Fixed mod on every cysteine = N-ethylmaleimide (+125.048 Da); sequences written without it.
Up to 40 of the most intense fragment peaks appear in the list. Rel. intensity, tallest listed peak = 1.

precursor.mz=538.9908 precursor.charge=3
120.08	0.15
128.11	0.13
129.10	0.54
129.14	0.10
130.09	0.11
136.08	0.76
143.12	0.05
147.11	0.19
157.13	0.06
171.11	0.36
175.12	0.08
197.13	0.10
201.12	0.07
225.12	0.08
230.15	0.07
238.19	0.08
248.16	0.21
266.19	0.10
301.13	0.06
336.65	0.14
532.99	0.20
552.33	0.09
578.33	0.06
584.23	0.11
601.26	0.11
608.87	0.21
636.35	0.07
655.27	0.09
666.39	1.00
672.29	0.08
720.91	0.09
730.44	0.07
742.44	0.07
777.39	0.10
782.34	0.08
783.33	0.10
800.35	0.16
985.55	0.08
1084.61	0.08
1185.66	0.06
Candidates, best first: {"(ac)-LKDLYIRPNIVTK": "80%"}
Annotated peaks:
120.08	0.15 [none]
128.11	0.13 [a1+]
129.10	0.54 [y1-H2O+]
129.14	0.10 [none]
130.09	0.11 [y1-NH3+]
136.08	0.76 [Imm-Y]
143.12	0.05 [none]
147.11	0.19 [y1+]
157.13	0.06 [none]
171.11	0.36 [none]
175.12	0.08 [none]
197.13	0.10 [none]
201.12	0.07 [int(VT)]
225.12	0.08 [none]
230.15	0.07 [y2-H2O+]
238.19	0.08 [none]
248.16	0.21 [y2+]
266.19	0.10 [b2-H2O+]
301.13	0.06 [none]
336.65	0.14 [none]
532.99	0.20 [p-H2O+++]
552.33	0.09 [y9++]
578.33	0.06 [b9++]
584.23	0.11 [none]
601.26	0.11 [none]
608.87	0.21 [y10++]
636.35	0.07 [none]
655.27	0.09 [none]
666.39	1.00 [y11++]
672.29	0.08 [none]
720.91	0.09 [none]
730.44	0.07 [y12++]
742.44	0.07 [none]
777.39	0.10 [none]
782.34	0.08 [none]
783.33	0.10 [none]
800.35	0.16 [none]
985.55	0.08 [none]
1084.61	0.08 [none]
1185.66	0.06 [none]

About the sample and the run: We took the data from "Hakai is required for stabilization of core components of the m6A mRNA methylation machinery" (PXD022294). Species: Drosophila melanogaster. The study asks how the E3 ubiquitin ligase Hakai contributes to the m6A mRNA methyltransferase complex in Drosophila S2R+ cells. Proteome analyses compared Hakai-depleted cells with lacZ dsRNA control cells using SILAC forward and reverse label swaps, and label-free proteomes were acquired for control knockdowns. The sample: strain: S2R+; material: cells; genotype: control knockdown (lacZ dsRNA). Digestion protease: trypsin. These are HCD spectra acquired on Q Exactive Plus.